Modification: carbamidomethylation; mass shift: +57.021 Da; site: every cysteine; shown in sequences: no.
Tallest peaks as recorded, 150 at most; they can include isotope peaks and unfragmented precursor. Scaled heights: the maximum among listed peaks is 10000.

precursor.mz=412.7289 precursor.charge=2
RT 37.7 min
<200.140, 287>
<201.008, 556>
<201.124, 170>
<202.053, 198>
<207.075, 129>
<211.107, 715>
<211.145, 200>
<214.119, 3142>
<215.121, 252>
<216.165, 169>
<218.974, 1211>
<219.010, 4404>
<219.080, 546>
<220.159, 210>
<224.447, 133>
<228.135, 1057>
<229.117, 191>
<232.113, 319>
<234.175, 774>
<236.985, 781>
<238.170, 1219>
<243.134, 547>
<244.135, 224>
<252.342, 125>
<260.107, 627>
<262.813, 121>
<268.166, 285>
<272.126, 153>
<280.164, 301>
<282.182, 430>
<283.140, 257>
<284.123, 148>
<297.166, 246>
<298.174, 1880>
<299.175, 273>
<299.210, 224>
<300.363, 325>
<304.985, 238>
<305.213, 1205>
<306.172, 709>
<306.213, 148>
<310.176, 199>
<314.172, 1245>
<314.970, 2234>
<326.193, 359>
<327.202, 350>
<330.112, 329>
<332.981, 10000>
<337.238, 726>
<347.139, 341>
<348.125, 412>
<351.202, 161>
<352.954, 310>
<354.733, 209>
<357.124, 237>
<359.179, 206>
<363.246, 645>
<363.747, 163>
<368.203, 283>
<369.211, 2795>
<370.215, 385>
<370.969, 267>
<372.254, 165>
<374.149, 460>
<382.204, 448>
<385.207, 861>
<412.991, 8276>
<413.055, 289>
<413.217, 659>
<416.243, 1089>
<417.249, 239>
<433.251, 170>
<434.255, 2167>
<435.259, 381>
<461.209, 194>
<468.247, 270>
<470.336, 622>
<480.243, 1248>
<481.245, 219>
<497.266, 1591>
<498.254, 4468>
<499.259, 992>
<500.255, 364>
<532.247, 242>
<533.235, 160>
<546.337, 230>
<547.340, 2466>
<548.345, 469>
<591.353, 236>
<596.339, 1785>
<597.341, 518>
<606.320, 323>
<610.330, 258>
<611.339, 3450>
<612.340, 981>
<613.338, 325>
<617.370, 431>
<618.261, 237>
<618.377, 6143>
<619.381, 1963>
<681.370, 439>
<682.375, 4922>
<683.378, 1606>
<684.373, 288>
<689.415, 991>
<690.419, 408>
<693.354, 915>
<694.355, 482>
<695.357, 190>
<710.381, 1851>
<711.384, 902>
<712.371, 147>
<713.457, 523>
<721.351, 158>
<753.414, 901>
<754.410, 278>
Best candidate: AAALEAM[Oxidation]K[Label:2H(4)] (99%)
Monoisotopic mass: 823.4411 Da
Precursor error: +2.5 ppm
Matched intensity: 47%
Bonds covered: 6 of 7
Source protein: Stress-induced-phosphoprotein 1 (STIP1, P31948)
Position in protein: 435-442
Organism: Homo sapiens
Peaks accounted for:
| m/z | ion |
|---|---|
| 618.377 | y6-CH4SO |
| 682.375 | y6 |
| 498.254 | y4 |
| 611.339 | y5 |
| 214.119 | b3 |
| 369.211 | y3 |
| 547.340 | y5-CH4SO |
| 434.255 | y4-CH4SO |
| 619.381 | y6-CH4SO 13C |
| 298.174 | y2 |
| 683.378 | y6 13C |
| 480.243 | y4-H2O |
| 314.172 | ALE internal |
| 305.213 | y3-CH4SO |
| 499.259 | y4 13C |
| 689.415 | y7-CH4SO |
| 612.340 | y5 13C |
| 753.414 | y7 |
| 385.207 | AALE internal |
| 234.175 | y2-CH4SO |
| 306.172 | y5++ |
| 548.345 | y5-CH4SO 13C |
| 348.125 | EAM[Oxidation] internal |
| 690.419 | y7-CH4SO 13C |
| 370.215 | y3 13C |
| 435.259 | y4-CH4SO 13C |
| 327.202 | b4 |
| 330.112 | EAM[Oxidation]-H2O internal |
| 613.338 | y5 13C2 |
| 280.164 | y2-H2O |
| 368.203 | y7-H2O++ |
| 299.175 | y2 13C |
| 215.121 | b3 13C |
| 297.166 | y5-H2O++ |
| 299.210 | a4 |
| 481.245 | y4-H2O 13C |
| 461.209 | LEAM[Oxidation] internal |
| 351.202 | y3-H2O |

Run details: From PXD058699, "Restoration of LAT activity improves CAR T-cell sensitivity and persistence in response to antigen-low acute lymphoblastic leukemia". Sample source (organism): Homo sapiens. The study asks why CD22BBz CAR T-cells respond poorly to antigen-low leukemia, using SILAC phosphoproteomics. CD22BBz CAR Jurkat cells were co-incubated for 15 minutes with NALM6 cells expressing wild-type or low CD22. Heavy and light CAR-Jurkat cells were mixed per replicate, with label-flip in two of four replicates. The sample: strain: Jurkat (CD22BBz CAR clone) co-incubated with NALM6; material: cells; time: 15 min co-incubation; extract: phosphopeptides (TiO2 and Fe-NTA enrichment); fraction: high pH fraction 11. Cleavage enzyme: trypsin. MS/MS on Q Exactive HF-X, fragmentation by HCD.